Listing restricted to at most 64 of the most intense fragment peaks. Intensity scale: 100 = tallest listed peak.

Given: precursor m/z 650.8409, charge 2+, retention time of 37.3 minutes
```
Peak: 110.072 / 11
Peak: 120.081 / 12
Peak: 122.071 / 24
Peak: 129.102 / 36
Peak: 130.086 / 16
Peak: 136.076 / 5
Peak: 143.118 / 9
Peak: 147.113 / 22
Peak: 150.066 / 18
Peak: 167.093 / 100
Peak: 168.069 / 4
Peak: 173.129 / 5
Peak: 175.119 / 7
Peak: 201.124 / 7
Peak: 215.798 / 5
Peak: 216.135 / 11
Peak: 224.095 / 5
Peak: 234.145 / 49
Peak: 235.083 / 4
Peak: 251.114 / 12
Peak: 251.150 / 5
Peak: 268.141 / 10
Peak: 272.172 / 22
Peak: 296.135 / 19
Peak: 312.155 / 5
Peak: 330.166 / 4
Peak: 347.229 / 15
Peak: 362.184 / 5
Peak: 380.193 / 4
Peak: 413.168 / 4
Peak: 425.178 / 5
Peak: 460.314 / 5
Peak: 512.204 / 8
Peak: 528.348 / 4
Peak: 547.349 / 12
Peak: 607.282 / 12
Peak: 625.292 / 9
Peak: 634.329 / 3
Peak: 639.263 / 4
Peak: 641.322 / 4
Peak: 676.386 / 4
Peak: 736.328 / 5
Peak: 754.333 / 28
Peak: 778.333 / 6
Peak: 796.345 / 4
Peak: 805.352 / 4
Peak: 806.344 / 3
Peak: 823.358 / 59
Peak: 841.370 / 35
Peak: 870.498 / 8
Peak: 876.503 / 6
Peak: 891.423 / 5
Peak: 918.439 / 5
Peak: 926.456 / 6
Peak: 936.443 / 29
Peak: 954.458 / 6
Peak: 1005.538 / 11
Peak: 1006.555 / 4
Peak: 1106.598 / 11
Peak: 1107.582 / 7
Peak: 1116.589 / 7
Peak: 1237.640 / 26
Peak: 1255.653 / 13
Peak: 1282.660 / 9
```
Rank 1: (cam)-HTESLESLLSK
Posterior probability: 65%
Other possibilities: H(cam)TESLESLLSK (prob. 25%)
The site of the modification is ambiguous.
Species: Mus musculus
Interpreted peaks for the leading candidate:
y(1): 147.113
y(2): 234.145
y(3): 347.229
y(4): 460.314
y(5): 547.349
y(6): 676.386
y(8): 876.503
y(9): 1005.538
y(10): 1106.598
b(2): 296.135
b(3): 425.178
b(4): 512.204
b(5): 625.292
b(6): 754.333
b(7): 841.370
b(8): 954.458
y(1)-H2O: 129.102
y(1)-NH3: 130.086
y(2)-H2O: 216.135
b(5)-H2O: 607.282
b(6)-H2O: 736.328
b(7)-H2O: 823.358
b(8)-H2O: 936.443
a(1): 167.093
a(2): 268.141
a(8): 926.456
int. SL-CO: 173.129
int. SL: 201.124
int. ESL-H2O: 312.155
int. ESL: 330.166
H immonium: 110.072

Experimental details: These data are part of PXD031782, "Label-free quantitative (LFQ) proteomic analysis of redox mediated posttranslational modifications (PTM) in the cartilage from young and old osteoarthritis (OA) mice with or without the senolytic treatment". Organism of origin: Mus musculus. Recorded for this sample: strain: C57BL/6; material: knee joint cartilage; health: osteoarthritis (anterior cruciate ligament transection). Digestion enzyme: trypsin. Acquired on Q Exactive HF.